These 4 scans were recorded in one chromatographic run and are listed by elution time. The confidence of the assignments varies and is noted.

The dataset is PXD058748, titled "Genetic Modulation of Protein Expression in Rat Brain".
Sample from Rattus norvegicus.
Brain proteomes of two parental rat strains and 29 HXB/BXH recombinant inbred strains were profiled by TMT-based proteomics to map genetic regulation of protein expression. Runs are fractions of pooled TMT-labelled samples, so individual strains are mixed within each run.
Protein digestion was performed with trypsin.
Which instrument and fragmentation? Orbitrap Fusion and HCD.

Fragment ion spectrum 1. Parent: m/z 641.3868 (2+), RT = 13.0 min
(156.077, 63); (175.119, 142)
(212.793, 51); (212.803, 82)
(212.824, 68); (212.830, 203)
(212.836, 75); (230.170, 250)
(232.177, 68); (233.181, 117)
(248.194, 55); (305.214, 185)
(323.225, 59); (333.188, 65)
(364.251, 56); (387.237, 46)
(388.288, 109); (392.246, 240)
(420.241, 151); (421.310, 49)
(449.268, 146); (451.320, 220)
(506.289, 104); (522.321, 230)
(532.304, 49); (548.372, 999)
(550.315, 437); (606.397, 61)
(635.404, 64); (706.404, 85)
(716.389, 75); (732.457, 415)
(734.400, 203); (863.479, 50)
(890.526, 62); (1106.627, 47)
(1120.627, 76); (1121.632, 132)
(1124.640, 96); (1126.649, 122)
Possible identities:
- [TMTpro]-SGTPSPK[TMTpro]: 0.95
Modifications: a TMTpro tag on the N-terminus and a TMTpro tag on K7; Error: +0.4 ppm; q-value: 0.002; Organism: Rattus norvegicus; Neutral mass: 1280.759 Da
Assigned peaks: intact tag = 305.214, a1 = 364.251, b1 = 392.246, b2 = 449.268, y1 = 451.320, a3 = 522.321, b3-H2O = 532.304, y2 = 548.372, b3 = 550.315, y3 = 635.404, a5 = 706.404, b5-H2O = 716.389, y4 = 732.457, b5 = 734.400, y6 = 890.526

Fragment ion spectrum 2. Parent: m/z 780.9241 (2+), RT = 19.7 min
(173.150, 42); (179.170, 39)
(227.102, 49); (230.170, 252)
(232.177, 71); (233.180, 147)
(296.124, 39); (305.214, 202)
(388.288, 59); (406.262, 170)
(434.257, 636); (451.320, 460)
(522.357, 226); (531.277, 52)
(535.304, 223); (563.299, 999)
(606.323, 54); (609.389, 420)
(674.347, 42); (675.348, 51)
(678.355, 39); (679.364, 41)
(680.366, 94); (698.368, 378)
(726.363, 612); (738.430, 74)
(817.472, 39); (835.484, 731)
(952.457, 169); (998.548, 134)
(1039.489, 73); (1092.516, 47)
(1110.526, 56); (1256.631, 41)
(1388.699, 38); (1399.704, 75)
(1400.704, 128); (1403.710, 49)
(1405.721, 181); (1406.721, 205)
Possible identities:
- [TMTpro]-EELM[Oxidation]EASK[TMTpro]: 0.40
- [TMTpro]-EELM[Oxidation]ESAK[TMTpro]: 0.25
Two adjacent residues could be the other way round.
Neutral mass: 1559.834 Da
Assigned peaks (best match): intact tag = 305.214, a1 = 406.262, b1 = 434.257, y1 = 451.320, a2 = 535.304, b2 = 563.299, y3 = 609.389, y4 = 738.430, b5 = 952.457, y6 = 998.548, b7-H2O = 1092.516, b7 = 1110.526

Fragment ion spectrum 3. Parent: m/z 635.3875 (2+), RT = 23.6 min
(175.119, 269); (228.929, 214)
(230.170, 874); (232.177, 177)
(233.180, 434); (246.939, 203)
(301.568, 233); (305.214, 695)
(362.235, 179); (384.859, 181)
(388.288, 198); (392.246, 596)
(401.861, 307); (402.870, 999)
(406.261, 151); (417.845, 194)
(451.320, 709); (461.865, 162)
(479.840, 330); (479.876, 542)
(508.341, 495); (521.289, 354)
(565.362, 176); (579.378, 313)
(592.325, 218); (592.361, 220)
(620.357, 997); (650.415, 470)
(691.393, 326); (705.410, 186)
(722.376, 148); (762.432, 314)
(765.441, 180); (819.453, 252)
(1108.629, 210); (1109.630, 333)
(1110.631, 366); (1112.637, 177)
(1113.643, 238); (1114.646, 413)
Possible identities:
- [TMTpro]-SLDAAGK[TMTpro]: 0.95
Modifications: a TMTpro tag on the N-terminus and a TMTpro tag on K7; Error: +1.5 ppm; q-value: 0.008; Organism: Rattus norvegicus; Neutral mass: 1268.760 Da
Assigned peaks: intact tag = 305.214, b1 = 392.246, y1 = 451.320, y2 = 508.341, y3 = 579.378, a3 = 592.361, b3 = 620.357, y4 = 650.415, b4 = 691.393, b5 = 762.432, y5 = 765.441, b6 = 819.453

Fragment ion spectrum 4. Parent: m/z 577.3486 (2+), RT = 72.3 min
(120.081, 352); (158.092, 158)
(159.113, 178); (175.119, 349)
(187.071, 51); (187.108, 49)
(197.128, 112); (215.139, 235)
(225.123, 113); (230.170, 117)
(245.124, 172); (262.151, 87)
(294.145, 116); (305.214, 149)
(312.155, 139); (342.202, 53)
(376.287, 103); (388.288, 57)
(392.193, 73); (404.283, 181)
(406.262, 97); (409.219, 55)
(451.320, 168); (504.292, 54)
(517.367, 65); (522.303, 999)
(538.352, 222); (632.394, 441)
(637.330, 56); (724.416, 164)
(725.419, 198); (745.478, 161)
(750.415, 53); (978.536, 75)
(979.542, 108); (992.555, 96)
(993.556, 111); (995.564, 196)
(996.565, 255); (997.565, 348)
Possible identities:
- [TMTpro]-VLDLFSR: 0.90
Modifications: a TMTpro tag on the N-terminus; Error: -0.1 ppm; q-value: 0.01; Neutral mass: 1152.683 Da
Assigned peaks: immonium F = 120.081, y1-NH3 = 158.092, y1 = 175.119, y2-NH3 = 245.124, y2 = 262.151, intact tag = 305.214, int LDL = 342.202, a1 = 376.287, y3-NH3 = 392.193, b1 = 404.283, y3 = 409.219, y4-H2O = 504.292, b2 = 517.367, y4 = 522.303, b3 = 632.394, y5 = 637.330, b4 = 745.478, y6 = 750.415